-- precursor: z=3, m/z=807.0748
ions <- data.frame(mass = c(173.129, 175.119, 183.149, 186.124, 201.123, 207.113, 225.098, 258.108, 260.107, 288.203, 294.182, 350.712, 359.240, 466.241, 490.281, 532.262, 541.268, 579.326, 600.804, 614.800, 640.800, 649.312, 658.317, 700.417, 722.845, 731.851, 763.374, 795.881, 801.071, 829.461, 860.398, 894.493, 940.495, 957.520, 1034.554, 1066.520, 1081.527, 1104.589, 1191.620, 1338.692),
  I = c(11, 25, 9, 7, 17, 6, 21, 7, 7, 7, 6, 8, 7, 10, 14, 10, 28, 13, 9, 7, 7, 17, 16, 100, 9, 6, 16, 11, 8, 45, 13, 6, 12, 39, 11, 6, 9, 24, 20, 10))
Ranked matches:
1. HSQLLK[Carbamidomethyl]DSDFSFQEPIMALR [tentative]
2. HSQLLKD[Carbamidomethyl]SDFSFQEPIMALR [doubtful]
3. HSQLLKDSD[Carbamidomethyl]FSFQEPIMALR [doubtful]
The fragments leave the site open.
Measured neutral mass: 2418.203 Da
Annotated peaks, taking the likeliest candidate:
ion	m/z
y1	175.119
b2	225.098
internal-QE	258.108
y2	288.203
y6²⁺	350.712
y3	359.240
b4	466.241
y4	490.281
b9-H2O²⁺	532.262
b9²⁺	541.268
b5	579.326
b10²⁺	614.800
b11-H2O²⁺	649.312
b11²⁺	658.317
y6	700.417
b12-H2O²⁺	722.845
b12²⁺	731.851
b13²⁺	795.881
precursor-H2O³⁺	801.071
y7	829.461
b14²⁺	860.398
y8-NH3	940.495
y8	957.520
b9	1081.527
y9	1104.589
y10	1191.620
y11	1338.692

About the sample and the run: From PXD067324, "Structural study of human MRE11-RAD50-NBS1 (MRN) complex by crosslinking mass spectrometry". The sample was sourced from Homo sapiens. Sample conditions: material: purified recombinant MRN complex with ATM and DNA; strain: Expi293F (expression host); treatment: BS3 crosslinking with 80 bp dsDNA, ATP and ATM; extract: in-gel trypsin digest. Digestion enzyme: trypsin. Measured on Orbitrap Exploris 480. Peaks come from MaxQuant's processed lists, in which most multiply charged fragments are given as 1+.